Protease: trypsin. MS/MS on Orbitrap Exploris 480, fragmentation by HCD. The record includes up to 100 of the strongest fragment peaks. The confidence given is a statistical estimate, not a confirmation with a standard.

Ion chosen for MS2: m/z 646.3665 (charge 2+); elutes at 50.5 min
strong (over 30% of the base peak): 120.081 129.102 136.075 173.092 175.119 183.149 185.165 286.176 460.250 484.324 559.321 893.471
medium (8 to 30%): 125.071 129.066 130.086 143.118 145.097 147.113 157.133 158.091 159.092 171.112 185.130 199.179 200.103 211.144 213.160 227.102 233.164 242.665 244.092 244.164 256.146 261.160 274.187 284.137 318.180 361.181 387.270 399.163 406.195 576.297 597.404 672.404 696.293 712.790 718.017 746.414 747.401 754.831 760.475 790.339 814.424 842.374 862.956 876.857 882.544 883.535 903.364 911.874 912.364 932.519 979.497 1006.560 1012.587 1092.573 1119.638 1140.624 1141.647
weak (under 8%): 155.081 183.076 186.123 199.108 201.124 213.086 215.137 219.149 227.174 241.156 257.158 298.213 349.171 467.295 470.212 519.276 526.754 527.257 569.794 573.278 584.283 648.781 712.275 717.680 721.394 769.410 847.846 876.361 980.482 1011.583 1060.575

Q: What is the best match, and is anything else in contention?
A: TALLFVAGLGSDK
Match confidence: 0.99

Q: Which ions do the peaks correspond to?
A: immonium F (120.08); y1-H2O (129.10); y1-NH3 (130.09); a2 (145.10); y1 (147.11); b2-H2O (155.08); b2 (173.09); b3 (286.18); internal-ALL (298.21); internal-FVA (318.18); y3 (349.17); y4 (406.20); y5 (519.28); y6 (576.30); y9 (893.47); y10 (1006.56); b11-H2O (1012.59); y11 (1119.64)
Likely also present: VLPWDGKEEPLLVVADR (3+), giving y1 (175.12); b2 (213.16); y3 (361.18); y4 (460.25); y5 (559.32); y6 (672.40); y8 (882.54); y9 (1011.58); y10 (1140.62)